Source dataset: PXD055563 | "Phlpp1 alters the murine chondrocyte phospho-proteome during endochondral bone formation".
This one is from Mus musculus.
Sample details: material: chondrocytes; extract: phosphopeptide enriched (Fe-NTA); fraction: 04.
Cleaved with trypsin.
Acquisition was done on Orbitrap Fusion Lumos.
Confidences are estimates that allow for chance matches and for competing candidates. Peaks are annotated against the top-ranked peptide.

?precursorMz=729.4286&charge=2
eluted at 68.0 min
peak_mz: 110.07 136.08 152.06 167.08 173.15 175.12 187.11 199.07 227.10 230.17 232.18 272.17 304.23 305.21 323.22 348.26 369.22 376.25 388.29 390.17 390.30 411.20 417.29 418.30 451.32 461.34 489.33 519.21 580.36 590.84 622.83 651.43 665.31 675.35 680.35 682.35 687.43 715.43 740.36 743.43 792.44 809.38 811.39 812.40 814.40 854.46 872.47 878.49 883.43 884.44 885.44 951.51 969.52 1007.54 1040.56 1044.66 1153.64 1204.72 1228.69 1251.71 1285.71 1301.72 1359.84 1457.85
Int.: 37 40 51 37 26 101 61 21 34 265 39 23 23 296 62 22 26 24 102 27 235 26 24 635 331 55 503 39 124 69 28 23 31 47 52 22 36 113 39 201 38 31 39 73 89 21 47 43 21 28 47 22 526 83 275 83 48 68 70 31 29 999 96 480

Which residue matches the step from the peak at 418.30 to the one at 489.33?
The two peaks differ by 71.03; this matches alanine (A), residue mass 71.04.

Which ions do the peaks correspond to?
immonium Y at 136.08; int(PE) at 227.10; cleaved tag at 305.21; int(PEY) at 390.17; a1 at 390.30; b1 at 418.30; y1 at 451.32; a2 at 461.34; b2 at 489.33; int(PEYE) at 519.21; y2 at 580.36; a4 at 687.43; b4 at 715.43; y3 at 743.43; y4-H2O at 854.46; y4 at 872.47; b5 at 878.49; y5-H2O at 951.51; y5 at 969.52; b6 at 1007.54; y6 at 1040.56; parent at 1457.85

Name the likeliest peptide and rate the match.
[TMTpro]-LAPEYEK[TMTpro] [99%]

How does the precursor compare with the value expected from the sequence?
+0.3 ppm, based on a calculated m/z of 729.4284.

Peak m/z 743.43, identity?
What appears at m/z 743.43 is y3, namely the last 3 residues (YEK), charge 1+.